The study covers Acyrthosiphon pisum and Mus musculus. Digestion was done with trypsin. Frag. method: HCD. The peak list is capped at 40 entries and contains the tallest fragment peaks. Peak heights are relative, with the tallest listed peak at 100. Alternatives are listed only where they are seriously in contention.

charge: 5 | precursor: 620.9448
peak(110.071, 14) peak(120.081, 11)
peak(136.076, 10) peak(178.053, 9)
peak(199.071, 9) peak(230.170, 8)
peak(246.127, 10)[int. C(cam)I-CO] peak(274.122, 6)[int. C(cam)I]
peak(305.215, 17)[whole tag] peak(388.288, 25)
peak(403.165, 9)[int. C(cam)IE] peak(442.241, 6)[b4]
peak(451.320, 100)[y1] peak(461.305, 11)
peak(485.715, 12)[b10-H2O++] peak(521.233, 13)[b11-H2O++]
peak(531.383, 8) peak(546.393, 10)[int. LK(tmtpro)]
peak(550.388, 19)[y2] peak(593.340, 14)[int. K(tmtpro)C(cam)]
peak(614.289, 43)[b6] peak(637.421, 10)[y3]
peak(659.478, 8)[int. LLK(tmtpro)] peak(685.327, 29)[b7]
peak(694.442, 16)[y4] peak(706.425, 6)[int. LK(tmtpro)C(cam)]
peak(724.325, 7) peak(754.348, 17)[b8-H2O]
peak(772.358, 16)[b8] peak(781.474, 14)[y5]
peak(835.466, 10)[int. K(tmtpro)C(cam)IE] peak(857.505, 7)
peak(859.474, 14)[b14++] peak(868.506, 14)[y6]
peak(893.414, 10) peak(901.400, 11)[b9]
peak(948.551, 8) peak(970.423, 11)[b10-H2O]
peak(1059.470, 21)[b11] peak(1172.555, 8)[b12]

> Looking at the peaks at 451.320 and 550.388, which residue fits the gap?
Measured gap 99.068 versus residue mass 99.068: a match to valine (V).

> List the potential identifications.
1) RDVAGDASESALLK(tmtpro)C(cam)IELSSGSVK(tmtpro) (confidence 0.99)

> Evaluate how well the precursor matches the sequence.
A theoretical m/z of 620.9419 puts the error at +4.7 ppm.

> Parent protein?
Sodium/potassium-transporting ATPase subunit alpha-3 (Atp1a3, Q6PIC6, Mus musculus), residues 435 to 458.

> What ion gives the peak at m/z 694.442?
It is y4 at m/z 694.442: the last 4 residues (GSVK), charge 1+.